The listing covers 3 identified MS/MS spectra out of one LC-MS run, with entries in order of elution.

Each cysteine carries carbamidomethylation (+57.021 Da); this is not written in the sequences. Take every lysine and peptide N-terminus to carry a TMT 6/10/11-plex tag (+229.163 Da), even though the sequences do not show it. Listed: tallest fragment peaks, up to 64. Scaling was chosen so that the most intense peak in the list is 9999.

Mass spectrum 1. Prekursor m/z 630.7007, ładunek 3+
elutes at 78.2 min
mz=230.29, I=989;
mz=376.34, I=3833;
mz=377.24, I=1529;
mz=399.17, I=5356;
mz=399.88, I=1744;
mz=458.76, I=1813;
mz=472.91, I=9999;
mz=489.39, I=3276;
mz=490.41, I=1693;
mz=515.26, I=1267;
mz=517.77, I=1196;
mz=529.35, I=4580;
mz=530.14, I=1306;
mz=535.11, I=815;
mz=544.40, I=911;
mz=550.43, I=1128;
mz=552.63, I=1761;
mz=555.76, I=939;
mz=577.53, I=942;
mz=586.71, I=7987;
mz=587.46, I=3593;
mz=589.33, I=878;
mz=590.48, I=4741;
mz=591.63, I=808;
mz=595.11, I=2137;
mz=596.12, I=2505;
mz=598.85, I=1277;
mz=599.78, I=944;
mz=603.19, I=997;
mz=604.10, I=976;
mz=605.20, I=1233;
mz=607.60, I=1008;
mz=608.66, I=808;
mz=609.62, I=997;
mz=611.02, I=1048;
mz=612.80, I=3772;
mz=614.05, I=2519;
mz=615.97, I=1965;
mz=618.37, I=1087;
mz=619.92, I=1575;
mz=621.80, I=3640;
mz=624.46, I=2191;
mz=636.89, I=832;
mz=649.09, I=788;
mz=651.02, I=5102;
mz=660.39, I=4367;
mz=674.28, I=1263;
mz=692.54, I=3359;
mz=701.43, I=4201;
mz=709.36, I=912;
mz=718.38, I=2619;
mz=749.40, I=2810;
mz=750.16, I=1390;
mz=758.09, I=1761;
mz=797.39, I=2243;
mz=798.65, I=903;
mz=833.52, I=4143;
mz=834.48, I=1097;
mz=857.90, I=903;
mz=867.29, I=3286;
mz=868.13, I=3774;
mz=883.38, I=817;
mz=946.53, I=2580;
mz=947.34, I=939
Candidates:
1. YPVAHFIDQTLK (99%)
Peaks accounted for:
mz=230.29, I=989, annotation=unassigned;
mz=376.34, I=3833, annotation=y1;
mz=377.24, I=1529, annotation=unassigned;
mz=399.17, I=5356, annotation=b5^2+;
mz=399.88, I=1744, annotation=unassigned;
mz=458.76, I=1813, annotation=unassigned;
mz=472.91, I=9999, annotation=b6^2+;
mz=489.39, I=3276, annotation=y2;
mz=490.41, I=1693, annotation=unassigned;
mz=515.26, I=1267, annotation=unassigned;
mz=517.77, I=1196, annotation=unassigned;
mz=529.35, I=4580, annotation=b7^2+;
mz=530.14, I=1306, annotation=unassigned;
mz=535.11, I=815, annotation=unassigned;
mz=544.40, I=911, annotation=unassigned;
mz=550.43, I=1128, annotation=unassigned;
mz=552.63, I=1761, annotation=unassigned;
mz=555.76, I=939, annotation=unassigned;
mz=577.53, I=942, annotation=unassigned;
mz=586.71, I=7987, annotation=b8^2+;
mz=587.46, I=3593, annotation=unassigned;
mz=589.33, I=878, annotation=b3;
mz=590.48, I=4741, annotation=y3;
mz=591.63, I=808, annotation=y3 M+1;
mz=595.11, I=2137, annotation=unassigned;
mz=596.12, I=2505, annotation=unassigned;
mz=598.85, I=1277, annotation=unassigned;
mz=599.78, I=944, annotation=unassigned;
mz=603.19, I=997, annotation=unassigned;
mz=604.10, I=976, annotation=unassigned;
mz=605.20, I=1233, annotation=unassigned;
mz=607.60, I=1008, annotation=unassigned;
mz=608.66, I=808, annotation=unassigned;
mz=609.62, I=997, annotation=unassigned;
mz=611.02, I=1048, annotation=unassigned;
mz=612.80, I=3772, annotation=unassigned;
mz=614.05, I=2519, annotation=unassigned;
mz=615.97, I=1965, annotation=y8^2+;
mz=618.37, I=1087, annotation=unassigned;
mz=619.92, I=1575, annotation=unassigned;
mz=621.80, I=3640, annotation=unassigned;
mz=624.46, I=2191, annotation=unassigned;
mz=636.89, I=832, annotation=unassigned;
mz=649.09, I=788, annotation=unassigned;
mz=651.02, I=5102, annotation=b9^2+;
mz=660.39, I=4367, annotation=b4;
mz=674.28, I=1263, annotation=unassigned;
mz=692.54, I=3359, annotation=unassigned;
mz=701.43, I=4201, annotation=unassigned;
mz=709.36, I=912, annotation=unassigned;
mz=718.38, I=2619, annotation=y4;
mz=749.40, I=2810, annotation=unassigned;
mz=750.16, I=1390, annotation=unassigned;
mz=758.09, I=1761, annotation=b11^2+;
mz=797.39, I=2243, annotation=b5;
mz=798.65, I=903, annotation=unassigned;
mz=833.52, I=4143, annotation=y5;
mz=834.48, I=1097, annotation=y5 M+1;
mz=857.90, I=903, annotation=unassigned;
mz=867.29, I=3286, annotation=unassigned;
mz=868.13, I=3774, annotation=unassigned;
mz=883.38, I=817, annotation=unassigned;
mz=946.53, I=2580, annotation=y6;
mz=947.34, I=939, annotation=y6 M+1

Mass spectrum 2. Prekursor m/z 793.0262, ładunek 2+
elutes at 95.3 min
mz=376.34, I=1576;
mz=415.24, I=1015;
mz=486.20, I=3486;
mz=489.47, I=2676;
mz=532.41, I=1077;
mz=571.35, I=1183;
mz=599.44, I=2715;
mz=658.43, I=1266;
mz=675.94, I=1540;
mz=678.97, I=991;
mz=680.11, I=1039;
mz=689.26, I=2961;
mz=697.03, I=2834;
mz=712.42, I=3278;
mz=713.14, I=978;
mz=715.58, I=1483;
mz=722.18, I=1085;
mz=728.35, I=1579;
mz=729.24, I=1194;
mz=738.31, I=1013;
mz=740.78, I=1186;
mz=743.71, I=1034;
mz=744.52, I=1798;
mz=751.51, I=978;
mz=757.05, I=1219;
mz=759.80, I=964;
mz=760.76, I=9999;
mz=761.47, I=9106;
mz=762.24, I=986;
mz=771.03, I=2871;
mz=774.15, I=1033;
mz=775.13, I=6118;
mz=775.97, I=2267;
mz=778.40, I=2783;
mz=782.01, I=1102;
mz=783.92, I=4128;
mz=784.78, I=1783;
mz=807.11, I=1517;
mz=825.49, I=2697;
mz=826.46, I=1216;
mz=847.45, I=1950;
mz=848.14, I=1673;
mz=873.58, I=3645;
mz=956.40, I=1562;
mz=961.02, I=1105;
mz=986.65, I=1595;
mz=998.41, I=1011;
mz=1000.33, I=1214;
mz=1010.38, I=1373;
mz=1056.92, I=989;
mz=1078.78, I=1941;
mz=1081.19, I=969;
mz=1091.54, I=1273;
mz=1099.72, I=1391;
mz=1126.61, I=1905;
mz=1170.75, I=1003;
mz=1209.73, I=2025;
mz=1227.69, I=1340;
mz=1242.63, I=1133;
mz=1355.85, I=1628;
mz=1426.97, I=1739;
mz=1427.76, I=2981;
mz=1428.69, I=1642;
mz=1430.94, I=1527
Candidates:
1. QGAIIIASLIK (99%)
Peaks accounted for:
mz=376.34, I=1576, annotation=y1;
mz=415.24, I=1015, annotation=b2;
mz=486.20, I=3486, annotation=b3;
mz=489.47, I=2676, annotation=y2;
mz=532.41, I=1077, annotation=unassigned;
mz=571.35, I=1183, annotation=a4;
mz=599.44, I=2715, annotation=b4;
mz=658.43, I=1266, annotation=unassigned;
mz=675.94, I=1540, annotation=unassigned;
mz=678.97, I=991, annotation=unassigned;
mz=680.11, I=1039, annotation=unassigned;
mz=689.26, I=2961, annotation=y4;
mz=697.03, I=2834, annotation=unassigned;
mz=712.42, I=3278, annotation=b5;
mz=713.14, I=978, annotation=unassigned;
mz=715.58, I=1483, annotation=unassigned;
mz=722.18, I=1085, annotation=unassigned;
mz=728.35, I=1579, annotation=unassigned;
mz=729.24, I=1194, annotation=unassigned;
mz=738.31, I=1013, annotation=unassigned;
mz=740.78, I=1186, annotation=unassigned;
mz=743.71, I=1034, annotation=unassigned;
mz=744.52, I=1798, annotation=unassigned;
mz=751.51, I=978, annotation=unassigned;
mz=757.05, I=1219, annotation=unassigned;
mz=759.80, I=964, annotation=unassigned;
mz=760.76, I=9999, annotation=y5;
mz=761.47, I=9106, annotation=unassigned;
mz=762.24, I=986, annotation=unassigned;
mz=771.03, I=2871, annotation=unassigned;
mz=774.15, I=1033, annotation=unassigned;
mz=775.13, I=6118, annotation=unassigned;
mz=775.97, I=2267, annotation=unassigned;
mz=778.40, I=2783, annotation=unassigned;
mz=782.01, I=1102, annotation=unassigned;
mz=783.92, I=4128, annotation=parent-18^2+;
mz=784.78, I=1783, annotation=unassigned;
mz=807.11, I=1517, annotation=unassigned;
mz=825.49, I=2697, annotation=b6;
mz=826.46, I=1216, annotation=b6 M+1;
mz=847.45, I=1950, annotation=unassigned;
mz=848.14, I=1673, annotation=unassigned;
mz=873.58, I=3645, annotation=y6;
mz=956.40, I=1562, annotation=unassigned;
mz=961.02, I=1105, annotation=unassigned;
mz=986.65, I=1595, annotation=y7;
mz=998.41, I=1011, annotation=unassigned;
mz=1000.33, I=1214, annotation=unassigned;
mz=1010.38, I=1373, annotation=unassigned;
mz=1056.92, I=989, annotation=unassigned;
mz=1078.78, I=1941, annotation=b9-18;
mz=1081.19, I=969, annotation=unassigned;
mz=1091.54, I=1273, annotation=unassigned;
mz=1099.72, I=1391, annotation=y8;
mz=1126.61, I=1905, annotation=unassigned;
mz=1170.75, I=1003, annotation=y9;
mz=1209.73, I=2025, annotation=b10;
mz=1227.69, I=1340, annotation=y10;
mz=1242.63, I=1133, annotation=unassigned;
mz=1355.85, I=1628, annotation=unassigned;
mz=1426.97, I=1739, annotation=unassigned;
mz=1427.76, I=2981, annotation=unassigned;
mz=1428.69, I=1642, annotation=unassigned;
mz=1430.94, I=1527, annotation=unassigned

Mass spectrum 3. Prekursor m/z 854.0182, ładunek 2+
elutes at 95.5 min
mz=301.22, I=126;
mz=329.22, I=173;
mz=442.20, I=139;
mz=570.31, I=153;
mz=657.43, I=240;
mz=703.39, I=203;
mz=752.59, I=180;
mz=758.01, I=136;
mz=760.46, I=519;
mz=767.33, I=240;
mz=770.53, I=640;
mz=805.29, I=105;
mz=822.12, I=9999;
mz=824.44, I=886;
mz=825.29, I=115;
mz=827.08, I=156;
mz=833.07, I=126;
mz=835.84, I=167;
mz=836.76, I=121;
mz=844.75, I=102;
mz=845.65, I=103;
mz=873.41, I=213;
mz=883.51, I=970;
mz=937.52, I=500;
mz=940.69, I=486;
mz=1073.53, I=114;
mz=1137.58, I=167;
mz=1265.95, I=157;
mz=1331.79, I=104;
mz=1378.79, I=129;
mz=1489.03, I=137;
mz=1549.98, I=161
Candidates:
1. VLQSLLGPM(+15.99)FK (99%)
Peaks accounted for:
mz=301.22, I=126, annotation=unassigned;
mz=329.22, I=173, annotation=unassigned;
mz=442.20, I=139, annotation=unassigned;
mz=570.31, I=153, annotation=unassigned;
mz=657.43, I=240, annotation=b4;
mz=703.39, I=203, annotation=unassigned;
mz=752.59, I=180, annotation=unassigned;
mz=758.01, I=136, annotation=unassigned;
mz=760.46, I=519, annotation=unassigned;
mz=767.33, I=240, annotation=y4;
mz=770.53, I=640, annotation=b5;
mz=805.29, I=105, annotation=unassigned;
mz=822.12, I=9999, annotation=unassigned;
mz=824.44, I=886, annotation=y5;
mz=825.29, I=115, annotation=y5 M+1;
mz=827.08, I=156, annotation=unassigned;
mz=833.07, I=126, annotation=unassigned;
mz=835.84, I=167, annotation=unassigned;
mz=836.76, I=121, annotation=unassigned;
mz=844.75, I=102, annotation=unassigned;
mz=845.65, I=103, annotation=unassigned;
mz=873.41, I=213, annotation=unassigned;
mz=883.51, I=970, annotation=b6;
mz=937.52, I=500, annotation=y6;
mz=940.69, I=486, annotation=b7;
mz=1073.53, I=114, annotation=unassigned;
mz=1137.58, I=167, annotation=unassigned;
mz=1265.95, I=157, annotation=unassigned;
mz=1331.79, I=104, annotation=b10;
mz=1378.79, I=129, annotation=unassigned;
mz=1489.03, I=137, annotation=unassigned;
mz=1549.98, I=161, annotation=unassigned

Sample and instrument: Sample organism: Homo sapiens. Recorded for this sample: material: bronchoalveolar lavage fluid supernatant; mixed groups: active TB pretreatment and end of treatment in one TMT set; extract: albumin and IgG depleted, C18 StageTip fractionated peptides; fraction: fraction 10. Peptides were generated by digestion with trypsin. Mass spectrometer Orbitrap Fusion Lumos, fragmentation CID. Fragments were measured at unit resolution, so match them within 0.5 m/z.